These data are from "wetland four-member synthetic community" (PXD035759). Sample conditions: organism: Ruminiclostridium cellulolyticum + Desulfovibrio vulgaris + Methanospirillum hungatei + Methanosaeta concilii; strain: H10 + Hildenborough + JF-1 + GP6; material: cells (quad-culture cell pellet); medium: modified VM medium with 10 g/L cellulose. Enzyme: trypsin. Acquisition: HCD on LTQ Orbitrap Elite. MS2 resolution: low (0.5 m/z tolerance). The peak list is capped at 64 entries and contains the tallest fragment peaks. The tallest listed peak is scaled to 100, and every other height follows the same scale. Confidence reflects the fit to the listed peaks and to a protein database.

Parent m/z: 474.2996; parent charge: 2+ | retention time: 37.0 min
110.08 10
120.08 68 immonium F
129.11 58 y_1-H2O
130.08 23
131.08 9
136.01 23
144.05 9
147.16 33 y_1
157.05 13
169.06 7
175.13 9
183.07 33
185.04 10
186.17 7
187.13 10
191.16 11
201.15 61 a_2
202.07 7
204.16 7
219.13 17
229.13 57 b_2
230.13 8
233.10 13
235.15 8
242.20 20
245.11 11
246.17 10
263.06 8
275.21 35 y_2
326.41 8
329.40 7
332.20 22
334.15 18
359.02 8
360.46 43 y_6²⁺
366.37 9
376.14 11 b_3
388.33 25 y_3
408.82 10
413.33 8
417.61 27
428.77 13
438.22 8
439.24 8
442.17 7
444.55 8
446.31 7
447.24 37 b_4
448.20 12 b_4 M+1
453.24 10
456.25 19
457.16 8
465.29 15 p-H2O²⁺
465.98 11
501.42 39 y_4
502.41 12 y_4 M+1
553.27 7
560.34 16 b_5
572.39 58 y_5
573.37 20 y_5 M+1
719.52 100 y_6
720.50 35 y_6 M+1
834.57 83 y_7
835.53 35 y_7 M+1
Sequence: LDFALIKK 40% or IDFALIKK 40% or IDFALLKK 15% or LDFALLKK 5%
These differ only by I and L, which have the same mass.